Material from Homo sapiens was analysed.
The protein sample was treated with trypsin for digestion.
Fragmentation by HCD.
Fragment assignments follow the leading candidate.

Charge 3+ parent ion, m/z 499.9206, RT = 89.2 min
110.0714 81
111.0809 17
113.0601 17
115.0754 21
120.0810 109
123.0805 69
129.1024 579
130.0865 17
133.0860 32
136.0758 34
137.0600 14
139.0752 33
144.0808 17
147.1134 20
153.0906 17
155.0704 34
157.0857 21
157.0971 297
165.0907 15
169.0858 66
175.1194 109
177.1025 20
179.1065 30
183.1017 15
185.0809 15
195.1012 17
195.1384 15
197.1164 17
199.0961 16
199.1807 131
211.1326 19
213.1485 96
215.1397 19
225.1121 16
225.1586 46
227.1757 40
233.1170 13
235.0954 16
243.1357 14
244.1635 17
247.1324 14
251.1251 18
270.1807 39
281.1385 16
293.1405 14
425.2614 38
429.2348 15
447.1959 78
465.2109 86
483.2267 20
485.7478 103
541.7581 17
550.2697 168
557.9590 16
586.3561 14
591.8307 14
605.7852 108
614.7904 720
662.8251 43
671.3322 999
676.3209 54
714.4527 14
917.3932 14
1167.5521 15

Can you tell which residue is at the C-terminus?
Arginine (R)

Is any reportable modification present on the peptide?
Yes, as follows: carbamylation on the N-terminus.

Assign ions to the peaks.
175.1194: y1 +R, 425.2614: y3 +IH, 485.7478: y7^2+, 550.2697: y8^2+ +E, 614.7904: y9^2+ +E, 671.3322: y10^2+ +L, 157.0971: b1 +(carb)-I, 270.1807: b2 +L, 541.7581: y8-17^2+, 605.7852: y9-18^2+, 662.8251: y10-17^2+, 129.1024: a1, 215.1397: LE-28 internal, 243.1357: LE internal, 110.0714: Imm-H

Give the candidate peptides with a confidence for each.
(carb)-ILEEMREEIHR 99%

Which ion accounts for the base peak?
m/z 671.3322 is y10^2+: the last 10 residues (LEEMREEIHR), charge 2+.

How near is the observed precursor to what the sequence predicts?
Calculated m/z 499.9208 implies an error of -0.4 ppm.

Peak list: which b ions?
b1 and b2.

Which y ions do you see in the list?
y1, y3, y7, y8, y9 and y10.